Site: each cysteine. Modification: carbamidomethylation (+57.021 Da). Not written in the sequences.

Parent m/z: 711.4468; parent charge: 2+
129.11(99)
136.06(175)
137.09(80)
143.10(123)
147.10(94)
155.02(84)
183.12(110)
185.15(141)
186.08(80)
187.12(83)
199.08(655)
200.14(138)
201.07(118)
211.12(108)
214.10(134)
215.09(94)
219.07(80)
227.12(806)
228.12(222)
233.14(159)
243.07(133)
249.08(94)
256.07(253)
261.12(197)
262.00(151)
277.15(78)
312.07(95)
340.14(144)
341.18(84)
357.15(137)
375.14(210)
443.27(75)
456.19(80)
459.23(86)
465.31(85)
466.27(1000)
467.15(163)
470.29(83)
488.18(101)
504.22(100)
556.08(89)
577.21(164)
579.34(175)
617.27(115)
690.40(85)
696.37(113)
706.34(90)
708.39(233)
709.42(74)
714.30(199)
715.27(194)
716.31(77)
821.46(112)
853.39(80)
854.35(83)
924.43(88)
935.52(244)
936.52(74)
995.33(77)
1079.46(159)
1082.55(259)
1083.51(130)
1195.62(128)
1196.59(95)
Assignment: ILIFNIEIPITK[Label:13C(6)15N(2)]
Assignment confidence: 0.99
Other candidates: n/a
Elemental formula: C63[13C]6H116N12[15N]2O17; Precursor error: +0.4 ppm; Share of listed intensity explained: 51%; Bonds covered: 9 of 11; Taxon: Homo sapiens; Precursor neutral mass: 1420.879 Da; Residues the ladder does not order: P9-I10
Fragment matches:
155.02	y1
199.08	a2
227.12	b2
256.07	y2
340.14	b3
459.23	a4 or y8-H2O^2
466.27	y4
467.15	y4 isotope
579.34	y5
690.40	y6-H2O
696.37	b6-H2O
708.39	y6
709.42	y6 isotope
714.30	b6
821.46	y7
935.52	y8
936.52	y8 isotope
1082.55	y9
1083.51	y9 isotope
1195.62	y10
1196.59	y10 isotope

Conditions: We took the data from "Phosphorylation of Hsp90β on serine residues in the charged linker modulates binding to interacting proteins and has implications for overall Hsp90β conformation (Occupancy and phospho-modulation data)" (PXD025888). In terms of species, the sample is from Homo sapiens. Data were collected on Orbitrap Fusion. MS2 resolution: low (0.5 m/z tolerance).